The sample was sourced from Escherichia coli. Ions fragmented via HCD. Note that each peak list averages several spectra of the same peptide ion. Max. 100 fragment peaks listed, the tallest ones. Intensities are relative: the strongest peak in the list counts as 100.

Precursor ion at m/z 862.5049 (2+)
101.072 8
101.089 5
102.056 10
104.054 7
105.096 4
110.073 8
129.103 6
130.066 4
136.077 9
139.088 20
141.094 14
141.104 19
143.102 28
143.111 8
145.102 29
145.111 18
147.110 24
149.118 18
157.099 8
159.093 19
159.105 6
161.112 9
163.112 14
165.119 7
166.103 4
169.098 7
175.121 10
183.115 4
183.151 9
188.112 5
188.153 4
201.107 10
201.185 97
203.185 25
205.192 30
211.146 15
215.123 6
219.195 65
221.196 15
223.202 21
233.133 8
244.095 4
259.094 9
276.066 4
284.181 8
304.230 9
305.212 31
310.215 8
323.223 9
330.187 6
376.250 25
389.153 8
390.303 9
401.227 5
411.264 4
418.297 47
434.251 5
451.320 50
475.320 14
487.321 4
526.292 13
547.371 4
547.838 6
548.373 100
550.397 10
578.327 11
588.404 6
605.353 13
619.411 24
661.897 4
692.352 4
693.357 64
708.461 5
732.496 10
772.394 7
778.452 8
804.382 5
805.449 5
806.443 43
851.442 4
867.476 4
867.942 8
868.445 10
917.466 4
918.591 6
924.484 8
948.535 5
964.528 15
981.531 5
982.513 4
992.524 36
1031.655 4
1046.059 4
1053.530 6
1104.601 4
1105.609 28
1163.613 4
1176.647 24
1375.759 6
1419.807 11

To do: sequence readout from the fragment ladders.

For precursor m/z 862.5049 and charge 2+: neutral mass 1722.995 Da.

The y-ion series, read from the C-terminus, with a start of 19.018 (water plus a proton):
y1 451.320: +432.302 = K(+304.21)
y2 548.373: +97.053 = P
y3 619.411: +71.038 = A
y4 732.496: +113.085 = L/I
y6 1031.655: +299.159 = a gap that fits L/I + W (order open)
Final y -> MH+: 692.35 = unidentified residues

b ions: N-terminus first, starting mass one proton (1.007):
b1 418.297: +417.290 = L/I with the terminal +304.21
b? 578.327: +160.030 = a gap that fits C + G (order open)
b? 693.357: +115.030 = D
b? 806.443: +113.086 = L/I
b? 992.524: +186.081 = W
b? 1105.609: +113.085 = L/I
b? 1176.647: +71.038 = A
Last b ion to MH+ minus water: 529.34 = a gap that fits K(+304.21) + P (order open)

Result: (+304.21)-L<160.030>DLWLAPK(+304.21), incomplete where a mass is shown. L is written for L/I.

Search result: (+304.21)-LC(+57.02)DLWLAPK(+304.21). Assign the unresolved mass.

C(+57.02) accounts for the 160.030 gap (calc. 160.031).
Calculated mass 1722.995 Da; observed 1722.995 Da.

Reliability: high
Ion assignments:
ion	m/z
imm. W	159.093
whole tag	305.212
internal-C(+57.02)DL	389.153
a1	390.303
b1	418.297
y1	451.320
y2	548.373
b2	578.327
y3	619.411
b3	693.357
y4	732.496
a4	778.452
b4	806.443
a5	964.528
b5	992.524
y6	1031.655
b6	1105.609
b7	1176.647